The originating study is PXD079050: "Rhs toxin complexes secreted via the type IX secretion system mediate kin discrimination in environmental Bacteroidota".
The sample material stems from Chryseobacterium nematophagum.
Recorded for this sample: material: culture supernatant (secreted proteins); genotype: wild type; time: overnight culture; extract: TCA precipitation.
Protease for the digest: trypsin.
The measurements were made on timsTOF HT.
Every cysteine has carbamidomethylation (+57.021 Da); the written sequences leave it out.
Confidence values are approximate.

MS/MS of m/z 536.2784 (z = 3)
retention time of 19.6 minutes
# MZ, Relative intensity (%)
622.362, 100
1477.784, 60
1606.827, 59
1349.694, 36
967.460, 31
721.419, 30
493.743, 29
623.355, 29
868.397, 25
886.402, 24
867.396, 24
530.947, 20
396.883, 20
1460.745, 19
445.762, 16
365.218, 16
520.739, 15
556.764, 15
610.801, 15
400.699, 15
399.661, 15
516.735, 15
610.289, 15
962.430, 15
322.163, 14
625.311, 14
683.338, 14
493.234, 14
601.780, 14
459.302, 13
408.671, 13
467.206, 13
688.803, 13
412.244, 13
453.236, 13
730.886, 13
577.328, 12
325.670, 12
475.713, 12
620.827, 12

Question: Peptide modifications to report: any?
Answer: No, none to report.

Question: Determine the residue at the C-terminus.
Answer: Residue: lysine (K).

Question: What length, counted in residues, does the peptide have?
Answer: Length: 13 residues.

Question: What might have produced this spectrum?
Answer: EKDRNNEVYAIQK
Certainty: very strong

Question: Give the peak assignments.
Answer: y5 at 622.362; y12 at 1477.784; p at 1606.827; y11 at 1349.694; b8-18 at 967.460; y6 at 721.419; b7-18 at 868.397; b7 at 886.402; y12-17 at 1460.745; b10^2+ at 610.289; b5^2+ at 322.163; b5-18 at 625.311; b8^2+ at 493.234; b10-17^2+ at 601.780; y4 at 459.302; y12-17^2+ at 730.886